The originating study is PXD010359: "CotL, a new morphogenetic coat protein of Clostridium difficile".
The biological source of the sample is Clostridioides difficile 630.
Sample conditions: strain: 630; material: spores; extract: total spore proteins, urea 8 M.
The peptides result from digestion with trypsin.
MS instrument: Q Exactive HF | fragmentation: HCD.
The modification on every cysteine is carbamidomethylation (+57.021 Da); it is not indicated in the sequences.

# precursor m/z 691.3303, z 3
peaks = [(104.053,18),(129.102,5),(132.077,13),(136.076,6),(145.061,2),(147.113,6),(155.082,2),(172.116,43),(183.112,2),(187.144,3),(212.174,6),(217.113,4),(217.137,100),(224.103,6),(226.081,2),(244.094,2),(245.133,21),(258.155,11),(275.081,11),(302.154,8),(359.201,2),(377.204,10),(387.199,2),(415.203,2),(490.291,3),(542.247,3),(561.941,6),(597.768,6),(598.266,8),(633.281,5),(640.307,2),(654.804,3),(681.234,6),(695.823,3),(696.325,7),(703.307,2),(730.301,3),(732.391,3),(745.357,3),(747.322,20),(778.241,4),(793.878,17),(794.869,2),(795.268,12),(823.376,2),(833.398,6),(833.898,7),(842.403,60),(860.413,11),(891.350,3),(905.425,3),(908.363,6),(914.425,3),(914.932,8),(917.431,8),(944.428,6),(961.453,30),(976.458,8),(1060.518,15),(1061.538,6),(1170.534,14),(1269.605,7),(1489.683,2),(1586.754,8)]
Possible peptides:
1. MIGSPPGYVGHDEGGQLTEK, near certain, 99%
Error: +0.5 ppm | Cleavages seen: 13 of 19 | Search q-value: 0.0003 | Organism: Clostridioides difficile | Observed mass: 2070.969 Da | Order not shown by the fragments: M1-I2, G10-H11, D12-E13, G14-Q16, T18-E19
Peak assignments: 104.053 = imm. M | 129.102 = y1-H2O | 136.076 = imm. Y | 145.061 = internal GS | 147.113 = y1 | 155.082 = internal PG | 217.137 = a2 | 226.081 = internal EGG-H2O | 244.094 = internal EGG | 245.133 = b2 | 302.154 = b3 | 377.204 = y3 | 490.291 = y4 | 640.307 = b7 | 732.391 = y7 | 745.357 = y14++ | 793.878 = y15++ | 833.398 = y16-H2O++ | 833.898 = y16-NH3++ | 842.403 = y16++ | 905.425 = y18-H2O++ | 914.425 = y18++ | 976.458 = y9 | 1170.534 = y11 | 1269.605 = y12 | 1489.683 = y14 | 1586.754 = y15